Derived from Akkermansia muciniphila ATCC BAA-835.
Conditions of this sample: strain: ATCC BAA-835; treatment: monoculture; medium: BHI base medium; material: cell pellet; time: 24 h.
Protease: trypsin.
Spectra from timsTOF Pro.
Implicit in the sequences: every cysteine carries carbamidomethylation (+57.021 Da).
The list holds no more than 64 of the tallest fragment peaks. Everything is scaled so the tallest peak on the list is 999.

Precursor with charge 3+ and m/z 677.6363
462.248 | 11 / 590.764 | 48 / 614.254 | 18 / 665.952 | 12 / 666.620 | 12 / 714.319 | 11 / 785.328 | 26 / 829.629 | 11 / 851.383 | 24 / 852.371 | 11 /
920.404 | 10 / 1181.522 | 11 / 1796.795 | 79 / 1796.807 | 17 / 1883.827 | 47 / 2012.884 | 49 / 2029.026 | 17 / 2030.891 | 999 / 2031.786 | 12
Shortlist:
  FSHNEVHPYDEVDWTR (high)
PTMs: none | Formula: C91H123N25O29 | Monoisotopic mass: 2029.8919 Da | Matched intensity: 88% | Protein: Vitamin B12-dependent ribonucleotide reductase (Amuc_1970, B2UNR7) | Organism: Akkermansia muciniphila | Residues the ladder does not order: H3-V6, P8-Y9, D10-D13, W14-R16
Fragment matches:
2030.89: precursor
1796.80: y14
590.76: y9^2+
1883.83: y15
785.33: b13^2+
851.38: b7
462.25: y3
714.32: b6
920.40: y7